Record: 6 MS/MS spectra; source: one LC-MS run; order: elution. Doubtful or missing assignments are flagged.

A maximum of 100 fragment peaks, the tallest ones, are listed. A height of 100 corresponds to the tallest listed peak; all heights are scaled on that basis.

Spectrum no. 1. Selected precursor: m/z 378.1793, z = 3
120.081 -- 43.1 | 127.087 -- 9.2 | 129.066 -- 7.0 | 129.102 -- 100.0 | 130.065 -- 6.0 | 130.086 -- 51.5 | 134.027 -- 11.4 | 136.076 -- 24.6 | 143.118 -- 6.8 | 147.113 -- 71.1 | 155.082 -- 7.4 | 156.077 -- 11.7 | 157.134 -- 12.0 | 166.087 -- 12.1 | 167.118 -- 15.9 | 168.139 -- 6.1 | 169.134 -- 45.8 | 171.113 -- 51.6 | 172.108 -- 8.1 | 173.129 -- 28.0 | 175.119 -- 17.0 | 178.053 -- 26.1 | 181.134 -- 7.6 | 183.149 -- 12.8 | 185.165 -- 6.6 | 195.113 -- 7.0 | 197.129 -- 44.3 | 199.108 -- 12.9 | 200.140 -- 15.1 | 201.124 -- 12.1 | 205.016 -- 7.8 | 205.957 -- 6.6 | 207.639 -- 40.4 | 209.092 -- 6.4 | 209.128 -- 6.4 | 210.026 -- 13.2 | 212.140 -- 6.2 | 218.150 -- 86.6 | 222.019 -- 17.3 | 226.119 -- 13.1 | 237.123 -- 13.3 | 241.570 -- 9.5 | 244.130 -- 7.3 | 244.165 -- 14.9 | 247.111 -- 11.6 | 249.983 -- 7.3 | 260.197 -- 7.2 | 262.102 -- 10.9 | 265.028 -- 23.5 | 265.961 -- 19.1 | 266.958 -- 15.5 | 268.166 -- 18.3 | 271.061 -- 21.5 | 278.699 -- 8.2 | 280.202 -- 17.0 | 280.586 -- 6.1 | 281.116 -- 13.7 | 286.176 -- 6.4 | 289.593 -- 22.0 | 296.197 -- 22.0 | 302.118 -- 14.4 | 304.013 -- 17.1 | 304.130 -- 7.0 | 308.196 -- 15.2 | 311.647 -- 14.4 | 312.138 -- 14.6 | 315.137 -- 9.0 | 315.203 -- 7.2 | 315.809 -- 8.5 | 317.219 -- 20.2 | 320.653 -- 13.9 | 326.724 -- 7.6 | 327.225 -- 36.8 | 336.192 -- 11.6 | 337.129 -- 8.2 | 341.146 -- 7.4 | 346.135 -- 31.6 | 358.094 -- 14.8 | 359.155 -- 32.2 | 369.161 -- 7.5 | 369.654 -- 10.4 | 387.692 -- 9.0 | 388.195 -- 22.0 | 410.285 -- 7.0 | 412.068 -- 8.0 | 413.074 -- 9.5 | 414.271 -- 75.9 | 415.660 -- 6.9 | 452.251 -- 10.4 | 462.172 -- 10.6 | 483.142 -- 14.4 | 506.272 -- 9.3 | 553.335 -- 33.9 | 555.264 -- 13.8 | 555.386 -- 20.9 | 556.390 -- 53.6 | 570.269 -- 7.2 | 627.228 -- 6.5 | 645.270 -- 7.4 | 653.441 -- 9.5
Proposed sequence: DKDPPIPVAK, carrying an iron(III) ion in place of three protons (+52.911 Da) at an undetermined site 90%
Peak annotations: [(129.10, "y1-H2O+"), (130.09, "y1-NH3+"), (147.11, "y1+"), (200.14, "y2-H2O+"), (201.12, "y2-NH3+"), (207.64, "y4++"), (218.15, "y2+"), (226.12, "b2-H2O+"), (244.13, "b2+"), (268.17, "int(PVA)"), (308.20, "int(PPI)"), (317.22, "y3+"), (412.07, "b3+"), (414.27, "y4+")]

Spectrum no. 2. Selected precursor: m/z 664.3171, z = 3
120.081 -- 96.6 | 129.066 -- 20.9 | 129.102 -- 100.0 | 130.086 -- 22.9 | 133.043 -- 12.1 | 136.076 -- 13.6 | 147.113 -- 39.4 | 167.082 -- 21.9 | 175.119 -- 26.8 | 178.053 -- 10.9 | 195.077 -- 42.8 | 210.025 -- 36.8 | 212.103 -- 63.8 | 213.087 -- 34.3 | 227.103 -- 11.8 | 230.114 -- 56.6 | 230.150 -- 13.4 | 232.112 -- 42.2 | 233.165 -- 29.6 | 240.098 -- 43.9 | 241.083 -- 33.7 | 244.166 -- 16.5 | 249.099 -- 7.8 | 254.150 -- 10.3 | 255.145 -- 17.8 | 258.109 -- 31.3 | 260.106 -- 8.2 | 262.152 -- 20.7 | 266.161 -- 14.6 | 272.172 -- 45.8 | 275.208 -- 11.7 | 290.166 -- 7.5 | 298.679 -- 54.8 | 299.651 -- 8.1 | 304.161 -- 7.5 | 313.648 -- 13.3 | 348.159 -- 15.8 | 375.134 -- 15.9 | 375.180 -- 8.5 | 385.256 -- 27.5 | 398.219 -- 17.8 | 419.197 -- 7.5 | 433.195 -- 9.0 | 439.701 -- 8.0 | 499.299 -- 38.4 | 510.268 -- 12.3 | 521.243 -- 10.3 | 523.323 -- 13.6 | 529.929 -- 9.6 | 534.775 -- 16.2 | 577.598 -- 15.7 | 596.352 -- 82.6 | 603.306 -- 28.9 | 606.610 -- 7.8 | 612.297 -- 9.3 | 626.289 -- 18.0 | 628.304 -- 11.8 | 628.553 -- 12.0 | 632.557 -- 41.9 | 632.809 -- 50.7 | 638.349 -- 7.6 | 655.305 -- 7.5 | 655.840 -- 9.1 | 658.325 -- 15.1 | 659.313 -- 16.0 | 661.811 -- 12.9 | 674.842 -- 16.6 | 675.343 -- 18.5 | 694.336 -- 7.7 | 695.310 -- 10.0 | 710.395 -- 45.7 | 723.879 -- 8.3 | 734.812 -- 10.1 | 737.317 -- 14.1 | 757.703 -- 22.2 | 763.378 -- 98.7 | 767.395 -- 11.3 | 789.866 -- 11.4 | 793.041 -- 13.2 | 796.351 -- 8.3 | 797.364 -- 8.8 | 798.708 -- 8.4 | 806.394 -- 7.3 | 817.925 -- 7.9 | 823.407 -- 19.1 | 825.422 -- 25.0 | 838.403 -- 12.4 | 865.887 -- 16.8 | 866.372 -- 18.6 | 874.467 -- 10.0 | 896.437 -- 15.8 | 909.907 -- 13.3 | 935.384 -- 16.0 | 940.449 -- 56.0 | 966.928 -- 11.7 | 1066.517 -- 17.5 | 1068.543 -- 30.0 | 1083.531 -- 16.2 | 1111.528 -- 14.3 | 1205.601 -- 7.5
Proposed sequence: LFHCLHESQEEDFTKK 90%
Peak annotations: [(120.08, "immonium F"), (129.10, "y1-H2O+"), (130.09, "y1-NH3+"), (147.11, "y1+"), (233.17, "a2+"), (275.21, "y2+"), (398.22, "b3+"), (523.32, "y4+"), (577.60, "y14+++"), (638.35, "y5+"), (734.81, "b12++"), (767.40, "y6+"), (797.36, "y13++"), (865.89, "y14++"), (896.44, "y7+"), (1111.53, "y9+")]

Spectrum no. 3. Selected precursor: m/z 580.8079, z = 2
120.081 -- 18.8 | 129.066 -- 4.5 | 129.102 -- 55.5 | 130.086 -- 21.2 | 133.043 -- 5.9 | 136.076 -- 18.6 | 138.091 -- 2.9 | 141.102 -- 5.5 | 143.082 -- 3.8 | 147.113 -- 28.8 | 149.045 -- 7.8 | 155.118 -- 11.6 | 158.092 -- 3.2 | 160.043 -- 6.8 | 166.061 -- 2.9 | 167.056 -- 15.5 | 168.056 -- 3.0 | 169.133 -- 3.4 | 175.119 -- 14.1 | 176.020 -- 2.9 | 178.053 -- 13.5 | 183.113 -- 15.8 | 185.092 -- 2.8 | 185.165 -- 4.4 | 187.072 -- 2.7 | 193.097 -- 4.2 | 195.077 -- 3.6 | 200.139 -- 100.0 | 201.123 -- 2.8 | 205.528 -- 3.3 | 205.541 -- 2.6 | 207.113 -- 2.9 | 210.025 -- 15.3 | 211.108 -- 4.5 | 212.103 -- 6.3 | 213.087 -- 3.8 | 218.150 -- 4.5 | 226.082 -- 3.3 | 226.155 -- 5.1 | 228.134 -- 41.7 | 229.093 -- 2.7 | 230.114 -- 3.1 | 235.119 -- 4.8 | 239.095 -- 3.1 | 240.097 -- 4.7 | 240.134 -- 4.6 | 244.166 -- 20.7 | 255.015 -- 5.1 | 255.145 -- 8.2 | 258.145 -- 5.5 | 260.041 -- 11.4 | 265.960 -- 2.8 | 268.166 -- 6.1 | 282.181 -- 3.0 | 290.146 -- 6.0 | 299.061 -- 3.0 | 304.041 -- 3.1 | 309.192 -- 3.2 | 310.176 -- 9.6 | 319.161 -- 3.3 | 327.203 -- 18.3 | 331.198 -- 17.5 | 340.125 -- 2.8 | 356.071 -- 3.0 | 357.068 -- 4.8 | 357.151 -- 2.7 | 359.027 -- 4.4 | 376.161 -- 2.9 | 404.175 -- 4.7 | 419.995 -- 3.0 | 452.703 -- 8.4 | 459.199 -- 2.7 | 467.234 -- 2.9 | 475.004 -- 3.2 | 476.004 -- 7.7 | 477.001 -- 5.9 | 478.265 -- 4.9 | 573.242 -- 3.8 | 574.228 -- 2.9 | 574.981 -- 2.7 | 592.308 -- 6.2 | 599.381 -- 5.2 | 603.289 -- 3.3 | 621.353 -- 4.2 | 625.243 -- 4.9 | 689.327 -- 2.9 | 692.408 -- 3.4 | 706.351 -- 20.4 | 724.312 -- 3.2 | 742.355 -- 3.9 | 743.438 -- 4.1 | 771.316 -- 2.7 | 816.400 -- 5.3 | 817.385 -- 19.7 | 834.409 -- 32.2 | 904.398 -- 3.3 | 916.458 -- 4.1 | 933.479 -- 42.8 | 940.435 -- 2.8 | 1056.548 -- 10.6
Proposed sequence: NLVQNNFSPK 99%
Peak annotations: [(120.08, "immonium F"), (129.10, "y1-H2O+"), (130.09, "y1-NH3+"), (147.11, "y1+"), (185.09, "int(SP)"), (200.14, "a2+"), (211.11, "b2-NH3+"), (226.16, "y2-H2O+"), (228.13, "b2+"), (229.09, "int(NN)"), (244.17, "y2+"), (309.19, "b3-H2O+"), (310.18, "b3-NH3+"), (327.20, "b3+"), (331.20, "y3+"), (357.15, "int(QNN)"), (376.16, "int(NNF)"), (478.27, "y4+"), (592.31, "y5+"), (689.33, "y6-NH3+"), (706.35, "y6+"), (816.40, "y7-H2O+"), (817.39, "y7-NH3+"), (834.41, "y7+"), (916.46, "y8-NH3+"), (933.48, "y8+")]

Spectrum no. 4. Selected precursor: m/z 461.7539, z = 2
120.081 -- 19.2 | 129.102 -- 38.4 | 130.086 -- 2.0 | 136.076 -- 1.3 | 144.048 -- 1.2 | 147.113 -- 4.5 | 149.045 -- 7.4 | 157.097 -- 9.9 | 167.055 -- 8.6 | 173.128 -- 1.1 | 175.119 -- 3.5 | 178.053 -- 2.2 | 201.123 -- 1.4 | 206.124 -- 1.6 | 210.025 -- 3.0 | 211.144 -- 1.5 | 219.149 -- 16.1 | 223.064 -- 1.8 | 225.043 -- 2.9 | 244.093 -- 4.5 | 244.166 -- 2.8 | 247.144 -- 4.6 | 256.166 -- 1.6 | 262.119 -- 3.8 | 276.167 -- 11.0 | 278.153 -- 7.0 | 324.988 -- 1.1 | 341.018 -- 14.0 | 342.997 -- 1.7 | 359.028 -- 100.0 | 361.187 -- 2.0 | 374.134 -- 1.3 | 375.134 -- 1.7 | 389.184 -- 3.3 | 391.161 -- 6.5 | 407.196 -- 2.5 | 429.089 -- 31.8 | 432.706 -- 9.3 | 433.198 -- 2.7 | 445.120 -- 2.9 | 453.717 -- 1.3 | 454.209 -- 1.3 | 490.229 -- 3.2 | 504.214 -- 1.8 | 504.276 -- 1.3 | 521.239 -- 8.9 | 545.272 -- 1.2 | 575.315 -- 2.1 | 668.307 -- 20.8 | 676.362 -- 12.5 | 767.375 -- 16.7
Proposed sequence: FVTAIDTR 75%
Peak annotations: [(120.08, "immonium F"), (175.12, "y1+"), (219.15, "a2+"), (247.14, "b2+"), (276.17, "y2+"), (504.28, "y4+"), (575.32, "y5+"), (676.36, "y6+")]

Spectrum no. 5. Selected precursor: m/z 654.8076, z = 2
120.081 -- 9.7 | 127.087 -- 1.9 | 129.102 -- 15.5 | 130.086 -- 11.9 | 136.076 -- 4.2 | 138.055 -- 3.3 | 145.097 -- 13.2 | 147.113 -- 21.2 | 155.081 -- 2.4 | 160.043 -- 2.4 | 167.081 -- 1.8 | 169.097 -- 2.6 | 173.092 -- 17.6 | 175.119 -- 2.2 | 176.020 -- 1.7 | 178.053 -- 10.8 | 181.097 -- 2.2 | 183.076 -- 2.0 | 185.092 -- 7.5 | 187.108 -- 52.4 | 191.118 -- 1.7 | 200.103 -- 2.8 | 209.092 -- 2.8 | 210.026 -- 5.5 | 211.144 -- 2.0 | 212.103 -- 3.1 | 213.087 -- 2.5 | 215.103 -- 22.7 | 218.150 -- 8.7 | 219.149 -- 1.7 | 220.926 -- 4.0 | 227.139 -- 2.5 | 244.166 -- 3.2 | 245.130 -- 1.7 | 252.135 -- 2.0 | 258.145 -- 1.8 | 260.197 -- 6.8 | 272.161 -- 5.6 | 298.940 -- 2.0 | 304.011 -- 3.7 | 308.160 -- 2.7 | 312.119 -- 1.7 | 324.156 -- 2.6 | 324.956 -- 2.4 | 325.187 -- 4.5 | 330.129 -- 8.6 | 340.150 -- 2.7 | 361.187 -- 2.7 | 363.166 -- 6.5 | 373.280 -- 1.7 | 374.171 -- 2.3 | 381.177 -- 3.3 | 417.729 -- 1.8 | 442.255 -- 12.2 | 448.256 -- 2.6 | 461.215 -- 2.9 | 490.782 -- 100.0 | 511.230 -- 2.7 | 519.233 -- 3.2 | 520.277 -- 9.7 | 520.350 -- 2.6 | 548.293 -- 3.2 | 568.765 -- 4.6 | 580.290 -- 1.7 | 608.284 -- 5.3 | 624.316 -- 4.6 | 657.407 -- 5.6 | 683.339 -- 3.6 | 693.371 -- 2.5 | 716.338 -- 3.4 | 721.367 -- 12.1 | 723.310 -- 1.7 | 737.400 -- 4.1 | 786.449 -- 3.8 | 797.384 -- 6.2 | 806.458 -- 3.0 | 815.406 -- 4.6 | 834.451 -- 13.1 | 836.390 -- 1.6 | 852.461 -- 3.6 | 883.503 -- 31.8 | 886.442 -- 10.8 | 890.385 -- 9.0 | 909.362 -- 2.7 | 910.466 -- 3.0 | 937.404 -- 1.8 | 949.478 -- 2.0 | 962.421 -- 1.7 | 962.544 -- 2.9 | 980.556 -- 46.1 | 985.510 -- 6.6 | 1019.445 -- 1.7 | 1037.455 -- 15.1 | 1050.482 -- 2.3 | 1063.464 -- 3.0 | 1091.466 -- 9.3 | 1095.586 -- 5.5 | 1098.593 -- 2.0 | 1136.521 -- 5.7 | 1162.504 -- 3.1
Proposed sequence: TAVFGFETSEAK with a sodium ion in place of a proton (+21.982 Da) (unlocalised) 40%
Peak annotations: [(120.08, "immonium F"), (129.10, "y1-H2O+"), (130.09, "y1-NH3+"), (145.10, "a2+"), (147.11, "y1+"), (155.08, "b2-H2O+"), (173.09, "b2+"), (218.15, "y2+"), (244.17, "a3+"), (272.16, "b3+"), (519.23, "y9++"), (568.77, "y10++"), (890.39, "y8+"), (1019.45, "y9-H2O+"), (1037.46, "y9+"), (1063.46, "a10+"), (1091.47, "b10+"), (1136.52, "y10+"), (1162.50, "b11+")]

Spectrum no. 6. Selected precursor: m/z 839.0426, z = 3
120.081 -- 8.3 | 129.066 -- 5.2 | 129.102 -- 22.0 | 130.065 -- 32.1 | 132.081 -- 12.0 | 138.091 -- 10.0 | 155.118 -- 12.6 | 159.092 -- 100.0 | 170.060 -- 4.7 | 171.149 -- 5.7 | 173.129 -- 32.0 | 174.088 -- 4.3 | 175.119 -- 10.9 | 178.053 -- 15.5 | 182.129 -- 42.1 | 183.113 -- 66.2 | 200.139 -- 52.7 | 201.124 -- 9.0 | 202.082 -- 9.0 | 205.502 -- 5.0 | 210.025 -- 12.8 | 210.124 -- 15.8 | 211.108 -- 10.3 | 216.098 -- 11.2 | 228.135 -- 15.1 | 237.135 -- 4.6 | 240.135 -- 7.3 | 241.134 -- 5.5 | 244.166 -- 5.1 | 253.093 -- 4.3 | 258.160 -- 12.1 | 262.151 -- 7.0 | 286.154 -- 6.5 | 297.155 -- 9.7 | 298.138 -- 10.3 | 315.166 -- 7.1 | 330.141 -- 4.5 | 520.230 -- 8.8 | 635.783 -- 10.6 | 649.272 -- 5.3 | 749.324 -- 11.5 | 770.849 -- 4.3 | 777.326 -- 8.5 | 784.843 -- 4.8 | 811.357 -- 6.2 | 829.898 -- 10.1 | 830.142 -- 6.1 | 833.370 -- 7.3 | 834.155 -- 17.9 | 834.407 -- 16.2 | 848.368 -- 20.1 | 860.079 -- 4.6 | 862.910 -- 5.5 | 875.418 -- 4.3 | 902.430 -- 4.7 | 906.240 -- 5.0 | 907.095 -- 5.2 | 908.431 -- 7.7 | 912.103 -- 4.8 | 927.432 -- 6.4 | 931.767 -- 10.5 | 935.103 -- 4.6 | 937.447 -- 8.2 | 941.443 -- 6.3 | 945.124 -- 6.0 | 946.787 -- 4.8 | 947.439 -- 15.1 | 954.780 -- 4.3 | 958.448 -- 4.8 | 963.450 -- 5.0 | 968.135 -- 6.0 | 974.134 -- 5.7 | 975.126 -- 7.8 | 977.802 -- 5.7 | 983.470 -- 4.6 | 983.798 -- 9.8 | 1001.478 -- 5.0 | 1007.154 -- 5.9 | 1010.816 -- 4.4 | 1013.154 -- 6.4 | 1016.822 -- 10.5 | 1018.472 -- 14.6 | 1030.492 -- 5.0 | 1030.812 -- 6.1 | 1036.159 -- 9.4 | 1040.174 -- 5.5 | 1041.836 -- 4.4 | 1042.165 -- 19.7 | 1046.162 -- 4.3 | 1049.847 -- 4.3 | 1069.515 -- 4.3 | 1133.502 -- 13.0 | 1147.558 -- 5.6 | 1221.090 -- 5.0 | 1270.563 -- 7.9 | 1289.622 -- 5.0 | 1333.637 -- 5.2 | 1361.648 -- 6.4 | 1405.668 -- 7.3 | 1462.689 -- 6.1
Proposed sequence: C[Carbamidomethyl]FEKN[Ammonia-loss]EAIQAAHDAVAQEGQC[Carbamidomethyl]R 60%
Peak annotations: [(120.08, "immonium F"), (175.12, "y1+"), (520.23, "y4+"), (635.78, "y11++"), (649.27, "y5+"), (749.32, "b13++"), (770.85, "y14++"), (777.33, "y6+"), (784.84, "b14++"), (833.37, "p-NH3+++"), (848.37, "y7+"), (862.91, "y16++"), (927.43, "y17++"), (947.44, "y8+"), (1018.47, "y9+"), (1133.50, "y10+"), (1270.56, "y11+")]

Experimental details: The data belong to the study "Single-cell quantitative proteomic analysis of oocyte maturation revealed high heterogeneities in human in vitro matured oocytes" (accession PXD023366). Sample source (organism): Homo sapiens. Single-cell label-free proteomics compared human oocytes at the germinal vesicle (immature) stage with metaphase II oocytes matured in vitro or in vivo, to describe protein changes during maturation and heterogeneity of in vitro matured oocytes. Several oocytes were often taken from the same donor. Sample details: material: oocyte (single cell); time: germinal vesicle stage; treatment: none (immature). Digestion: trypsin. Instrument: Q Exactive HF; fragmentation: HCD.